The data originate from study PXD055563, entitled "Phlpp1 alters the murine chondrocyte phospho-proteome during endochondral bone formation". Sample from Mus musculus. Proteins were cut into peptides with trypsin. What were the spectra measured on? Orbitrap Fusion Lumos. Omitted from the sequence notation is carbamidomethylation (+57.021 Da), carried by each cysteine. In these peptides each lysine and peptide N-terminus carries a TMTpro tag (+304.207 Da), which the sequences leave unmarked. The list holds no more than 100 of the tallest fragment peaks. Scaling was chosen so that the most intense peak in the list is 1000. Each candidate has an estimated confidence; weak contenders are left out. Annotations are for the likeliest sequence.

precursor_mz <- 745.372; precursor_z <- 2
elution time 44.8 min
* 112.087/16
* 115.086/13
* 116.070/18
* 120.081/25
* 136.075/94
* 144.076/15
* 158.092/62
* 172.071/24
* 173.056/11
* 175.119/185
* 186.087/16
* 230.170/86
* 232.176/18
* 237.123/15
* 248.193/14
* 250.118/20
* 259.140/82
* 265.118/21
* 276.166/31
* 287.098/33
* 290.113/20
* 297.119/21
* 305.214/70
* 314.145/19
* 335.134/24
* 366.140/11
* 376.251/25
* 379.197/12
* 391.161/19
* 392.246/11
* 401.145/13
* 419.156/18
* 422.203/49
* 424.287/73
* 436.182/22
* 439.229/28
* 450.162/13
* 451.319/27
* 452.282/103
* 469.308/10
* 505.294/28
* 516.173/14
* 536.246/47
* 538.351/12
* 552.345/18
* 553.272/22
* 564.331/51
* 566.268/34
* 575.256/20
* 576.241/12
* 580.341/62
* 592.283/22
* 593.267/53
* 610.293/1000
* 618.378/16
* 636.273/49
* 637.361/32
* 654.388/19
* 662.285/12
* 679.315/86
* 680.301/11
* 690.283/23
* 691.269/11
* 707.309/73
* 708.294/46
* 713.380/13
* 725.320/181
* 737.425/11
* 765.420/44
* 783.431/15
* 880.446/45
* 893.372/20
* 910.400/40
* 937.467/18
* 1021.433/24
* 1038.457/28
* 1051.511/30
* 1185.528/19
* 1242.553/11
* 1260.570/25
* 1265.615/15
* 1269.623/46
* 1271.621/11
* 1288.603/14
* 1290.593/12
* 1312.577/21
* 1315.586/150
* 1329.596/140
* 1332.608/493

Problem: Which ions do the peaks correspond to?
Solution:
y5: 610.293
y1: 175.119
y6: 725.320
b1: 452.282
immonium Y: 136.075
y2-NH3: 259.140
y6-H2O: 707.309
a1: 424.287
cleaved tag: 305.214
b2: 580.341
y1-NH3: 158.092
y5-NH3: 593.267
y3-NH3: 422.203
y4-NH3: 536.246
y6-NH3: 708.294
b5: 880.446
b4: 765.420
y8: 910.400
internal N[Deamidated]GN: 287.098
b3: 637.361
y2: 276.166
b7: 1051.511
y9: 1038.457
y3: 439.229
immonium F: 120.081
y9-NH3: 1021.433
internal GNY: 335.134
internal GN: 172.071
y5-H2O: 592.283
y4: 553.272
internal GNYT: 436.182
internal YT: 265.118
y8-NH3: 893.372
internal QGQ: 314.145
a2: 552.345
b6: 937.467
immonium R-NH3: 112.087
internal QG: 186.087
internal GN-CO: 144.076
internal YT-CO: 237.123
internal N[Deamidated]GNY: 450.162
a4: 737.425
internal N[Deamidated]G: 173.056

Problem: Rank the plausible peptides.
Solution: FQGQN[Deamidated]GNYTR
Match confidence: 99%
Runners-up: n/a

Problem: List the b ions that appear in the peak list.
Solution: b1, b2, b3, b4, b5, b6 and b7.

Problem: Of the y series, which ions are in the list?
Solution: y1, y2, y3, y4, y5, y6, y8 and y9.

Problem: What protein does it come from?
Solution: Large ribosomal subunit protein bL17m (Mrpl17, Q9D8P4), residues 97 to 106.